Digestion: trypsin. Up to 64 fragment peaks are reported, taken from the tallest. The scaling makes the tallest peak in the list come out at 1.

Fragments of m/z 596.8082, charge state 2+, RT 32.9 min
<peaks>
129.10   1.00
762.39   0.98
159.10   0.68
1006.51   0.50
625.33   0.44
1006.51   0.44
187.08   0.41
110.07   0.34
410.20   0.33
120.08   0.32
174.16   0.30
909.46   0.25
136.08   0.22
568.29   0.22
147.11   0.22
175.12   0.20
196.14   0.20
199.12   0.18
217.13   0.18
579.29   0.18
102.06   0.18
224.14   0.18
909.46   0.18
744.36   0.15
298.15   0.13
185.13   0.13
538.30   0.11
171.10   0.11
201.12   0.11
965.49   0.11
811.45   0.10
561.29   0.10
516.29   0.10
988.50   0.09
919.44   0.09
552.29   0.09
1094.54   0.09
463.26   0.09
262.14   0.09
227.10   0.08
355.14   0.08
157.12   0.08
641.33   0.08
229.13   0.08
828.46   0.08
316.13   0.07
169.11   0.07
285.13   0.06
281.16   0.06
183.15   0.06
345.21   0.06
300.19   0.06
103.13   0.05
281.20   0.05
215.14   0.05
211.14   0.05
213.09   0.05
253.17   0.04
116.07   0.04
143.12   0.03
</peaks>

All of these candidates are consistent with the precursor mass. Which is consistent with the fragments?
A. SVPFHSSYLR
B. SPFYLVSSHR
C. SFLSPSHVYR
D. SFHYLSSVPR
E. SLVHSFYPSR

A, peptide SVPFHSSYLR.

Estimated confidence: 99%
Ion assignments:
110.07 → imm(H)
120.08 → imm(F)
136.08 → imm(Y)
175.12 → y1+
538.30 → y4+
568.29 → b5+
625.33 → y5+
762.39 → y6+
909.46 → y7+
988.50 → y8-H2O+
1006.51 → y8+